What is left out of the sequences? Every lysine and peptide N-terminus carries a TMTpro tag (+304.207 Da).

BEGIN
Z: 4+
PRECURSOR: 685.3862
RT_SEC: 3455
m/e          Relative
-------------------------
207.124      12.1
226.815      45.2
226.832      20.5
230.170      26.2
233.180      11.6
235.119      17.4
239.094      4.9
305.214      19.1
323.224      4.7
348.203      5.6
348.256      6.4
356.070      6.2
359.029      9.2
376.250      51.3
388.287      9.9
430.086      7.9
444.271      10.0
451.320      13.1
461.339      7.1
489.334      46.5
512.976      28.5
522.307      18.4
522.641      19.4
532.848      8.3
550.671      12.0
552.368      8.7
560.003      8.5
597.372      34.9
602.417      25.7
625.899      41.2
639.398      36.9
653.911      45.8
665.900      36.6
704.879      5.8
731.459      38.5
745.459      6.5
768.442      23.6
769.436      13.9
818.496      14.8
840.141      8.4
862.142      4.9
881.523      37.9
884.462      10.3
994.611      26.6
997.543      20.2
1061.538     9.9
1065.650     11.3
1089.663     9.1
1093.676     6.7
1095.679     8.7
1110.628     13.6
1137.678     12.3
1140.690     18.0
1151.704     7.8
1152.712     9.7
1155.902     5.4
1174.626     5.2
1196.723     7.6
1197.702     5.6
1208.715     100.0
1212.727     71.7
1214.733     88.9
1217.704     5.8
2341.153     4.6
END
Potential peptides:
  EKVVEHPHILDIAQQAM[Oxidation]R 90%
PTMs: oxidation on M17; Theoretical neutral mass: 2737.5194 Da; Bond coverage: 5 of 17; Residues the ladder does not order: E1-V4, P7-H8, L10-R18
Marked peaks: 665.900 = b6++, 597.372 = b5++, 997.543 = y9-CH4SO, 522.641 = b8+++ isotope, 305.214 = tag ion, 522.307 = b8+++, 1110.628 = y10-CH4SO, 884.462 = y8-CH4SO, 444.271 = b6+++, 1061.538 = y9, 560.003 = b9+++, 532.848 = b4++, 704.879 = y12++, 1174.626 = y10
Likely also present: AILESKT (2+), giving 489.334 = b2, 552.368 = y2, 602.417 = b3, 639.398 = y3, 731.459 = b4, 768.442 = y4, 818.496 = b5, 881.523 = y5, 994.611 = y6

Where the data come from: The proteins were cleaved with trypsin. For these measurements the instrument was Orbitrap Fusion Lumos.